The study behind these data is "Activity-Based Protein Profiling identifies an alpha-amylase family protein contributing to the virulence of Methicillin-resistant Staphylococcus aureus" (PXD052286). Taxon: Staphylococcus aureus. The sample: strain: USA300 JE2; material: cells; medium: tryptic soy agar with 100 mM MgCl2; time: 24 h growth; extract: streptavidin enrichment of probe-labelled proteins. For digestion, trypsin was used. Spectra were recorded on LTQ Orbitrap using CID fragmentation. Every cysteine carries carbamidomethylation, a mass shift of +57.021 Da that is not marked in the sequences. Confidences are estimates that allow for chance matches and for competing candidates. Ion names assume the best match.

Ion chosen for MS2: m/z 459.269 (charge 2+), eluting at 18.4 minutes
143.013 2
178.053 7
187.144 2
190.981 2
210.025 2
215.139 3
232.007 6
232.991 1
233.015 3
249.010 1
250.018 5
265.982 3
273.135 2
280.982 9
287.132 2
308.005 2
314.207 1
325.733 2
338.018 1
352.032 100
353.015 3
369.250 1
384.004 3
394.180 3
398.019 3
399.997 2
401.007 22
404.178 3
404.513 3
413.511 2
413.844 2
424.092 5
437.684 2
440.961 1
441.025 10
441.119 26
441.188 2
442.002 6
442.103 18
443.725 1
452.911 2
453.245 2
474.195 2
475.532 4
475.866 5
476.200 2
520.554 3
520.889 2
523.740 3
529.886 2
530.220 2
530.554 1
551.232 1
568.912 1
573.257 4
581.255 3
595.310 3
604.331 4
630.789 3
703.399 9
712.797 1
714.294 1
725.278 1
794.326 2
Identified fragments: 604.331 = y5, 703.399 = y6 +V, 215.139 = b2 +TL, 314.207 = b3 +V, 187.144 = a2
Sequence: TLVLENTK
Confidence in the match: 85%
Modifications: none | Chemical formula: C40H72N10O14 | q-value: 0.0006 | Order not fixed by the main ion series: T1-L2, L4-K8